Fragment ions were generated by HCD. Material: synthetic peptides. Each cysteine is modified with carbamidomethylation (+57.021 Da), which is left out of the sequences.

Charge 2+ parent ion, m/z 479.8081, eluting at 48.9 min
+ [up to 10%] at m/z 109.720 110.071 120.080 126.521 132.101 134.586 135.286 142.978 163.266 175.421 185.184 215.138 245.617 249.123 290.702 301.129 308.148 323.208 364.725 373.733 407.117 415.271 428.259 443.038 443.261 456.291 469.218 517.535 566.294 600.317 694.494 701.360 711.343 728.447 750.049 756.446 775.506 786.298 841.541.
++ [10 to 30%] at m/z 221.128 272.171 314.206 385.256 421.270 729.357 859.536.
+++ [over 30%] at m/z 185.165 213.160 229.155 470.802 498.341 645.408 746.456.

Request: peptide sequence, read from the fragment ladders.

The uncharged mass of the precursor at m/z 479.8081 (2+) is 957.602 Da.

Reading from the C-terminal end, the y series starts at water plus a proton (19.018):
y2 272.171: +253.153 = a gap that could be P + R
y3 385.256: +113.085 = L/I
y4 498.341: +113.085 = L/I
y5 645.408: +147.067 = F
y6 746.456: +101.048 = T
y7 859.536: +113.080 = L/I
How far from the last y ion to MH+? 99.07 = V

From a start of one proton (1.007), the b ions read from the N-terminal end:
b2 213.160: +212.153 = a gap that could be L/I + V
b3 314.206: +101.046 = T

That gives VLTFLL(253.153 Da); these steps do not settle the rest. Mass does not tell L from I, so L stands for either.

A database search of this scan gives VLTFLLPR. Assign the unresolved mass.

253.153 = PR (calculated 253.154)
The whole peptide comes to 957.601 Da, against 957.602 measured.

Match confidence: confident, 99%
Labelled peaks: {"y6": 746.456, "a2": 185.165, "y4": 498.341, "b2": 213.160, "prec-H2O++": 470.802, "y5": 645.408, "y2": 272.171, "y3": 385.256, "y7-H2O++": 421.270, "y7": 859.536, "internal-TF-CO": 221.128, "b3": 314.206, "y6-H2O++": 364.725, "internal-TF": 249.123, "b4-H2O": 443.261, "immonium F": 120.080, "internal-LT": 215.138, "y6-H2O": 728.447, "y6++": 373.733, "y5++": 323.208}